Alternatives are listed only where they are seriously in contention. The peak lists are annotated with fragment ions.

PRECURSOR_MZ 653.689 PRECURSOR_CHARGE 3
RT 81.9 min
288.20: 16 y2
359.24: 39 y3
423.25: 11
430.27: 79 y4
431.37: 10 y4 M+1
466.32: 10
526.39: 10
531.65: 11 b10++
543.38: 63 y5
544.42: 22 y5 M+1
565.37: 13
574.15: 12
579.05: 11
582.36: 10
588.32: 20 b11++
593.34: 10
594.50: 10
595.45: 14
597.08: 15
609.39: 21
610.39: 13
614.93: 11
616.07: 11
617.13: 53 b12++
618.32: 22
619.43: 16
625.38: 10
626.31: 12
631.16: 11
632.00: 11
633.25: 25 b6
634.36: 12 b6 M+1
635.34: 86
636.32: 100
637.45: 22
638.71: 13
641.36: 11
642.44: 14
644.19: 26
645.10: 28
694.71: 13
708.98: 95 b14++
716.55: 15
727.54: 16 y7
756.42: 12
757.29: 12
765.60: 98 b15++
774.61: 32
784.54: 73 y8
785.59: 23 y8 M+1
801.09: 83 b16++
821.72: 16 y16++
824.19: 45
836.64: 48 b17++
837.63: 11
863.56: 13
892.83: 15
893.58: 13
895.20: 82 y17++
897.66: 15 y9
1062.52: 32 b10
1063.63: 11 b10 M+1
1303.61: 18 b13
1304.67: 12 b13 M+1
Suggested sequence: AVFEDATEAQIGALLAALR (0.99)
PTMs: none
Molecular formula: C87H143N23O28
Theoretical neutral mass: 1958.0473 Da
Explained intensity: 57%
Protein: Anthranilate phosphoribosyltransferase (trpD, P52562)
Residues: 25-43
Protein's organism: Haloferax volcanii
Precursor neutral mass: 1958.045 Da
Stretches of unproven order: A1-V2, E4-A6, T7-Q10, L18-R19

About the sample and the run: Source organism: Haloferax volcanii. Cells lysed by sonication; cytosolic and membrane fractions separated by ultracentrifugation; 20 µg protein by 1D SDS-PAGE, 10 gel slices, in-gel trypsin digestion; C18 nano-LC (EASY-nLC II), 86 min gradient, LTQ Orbitrap Velos Pro, label-free. Conditions of this sample: strain: H66; genotype: wild type; material: cells; extract: cytosolic fraction; medium: Hv-Ca medium with uracil; time: exponential phase (OD650 0.6-0.74). The digestion used trypsin. Mass spectrometer: LTQ Orbitrap Velos. Fragmentation method: CID. MS2 resolution: low (0.5 m/z tolerance).